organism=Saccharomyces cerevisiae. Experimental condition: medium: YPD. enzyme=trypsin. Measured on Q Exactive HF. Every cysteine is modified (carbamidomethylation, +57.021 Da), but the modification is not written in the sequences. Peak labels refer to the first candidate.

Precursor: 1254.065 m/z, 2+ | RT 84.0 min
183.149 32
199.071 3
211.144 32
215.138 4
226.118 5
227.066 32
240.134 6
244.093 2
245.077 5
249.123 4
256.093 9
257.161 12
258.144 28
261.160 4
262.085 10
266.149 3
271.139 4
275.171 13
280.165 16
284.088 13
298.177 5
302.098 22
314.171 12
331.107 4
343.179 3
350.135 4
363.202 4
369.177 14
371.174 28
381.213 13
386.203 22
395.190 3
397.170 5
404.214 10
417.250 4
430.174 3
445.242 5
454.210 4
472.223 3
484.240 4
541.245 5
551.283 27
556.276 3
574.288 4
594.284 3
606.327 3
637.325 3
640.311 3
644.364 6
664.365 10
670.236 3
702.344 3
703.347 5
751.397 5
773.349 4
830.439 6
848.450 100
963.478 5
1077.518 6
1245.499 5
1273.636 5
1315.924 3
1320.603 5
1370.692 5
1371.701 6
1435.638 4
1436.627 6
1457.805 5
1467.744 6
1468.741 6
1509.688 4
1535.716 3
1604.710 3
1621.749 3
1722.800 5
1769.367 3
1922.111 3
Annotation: {"y2 +QK": 275.171, "y3 +E": 404.214, "y4 +F": 551.283, "y5 +L": 664.365, "y6 +S": 751.397, "y7 +P": 848.450, "y8 +D": 963.478, "y9 +N": 1077.518, "y11 +NE": 1320.603, "y12 +D": 1435.638, "y14 +SV": 1621.749, "y15 +T": 1722.800, "b2 +ED": 245.077, "b3 +G": 302.098, "y2-H2O": 257.161, "y2-NH3": 258.144, "y3-H2O": 386.203, "y7-H2O": 830.439, "y14-NH3": 1604.710, "b2-H2O": 227.066, "b3-H2O": 284.088, "b4-H2O": 397.170, "internal-LP-CO": 183.149, "internal-LP": 211.144, "internal-NE": 244.093, "internal-LF": 261.160, "internal-CT": 262.085, "internal-PSL-H2O": 280.165, "internal-PSL": 298.177, "internal-PLC": 371.174, "internal-PSLF": 445.242, "internal-PLCT": 472.223, "internal-PSLFE": 574.288, "internal-PSLFEQ": 702.344}
Peptide candidates:
- EDGLPLCTSVDNENDPSLFEQK	confident
PTMs: only the fixed ones; Molecular formula: C105H163N27O42S; Bond coverage: 14 of 21; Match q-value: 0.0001; Observed mass: 2506.115 Da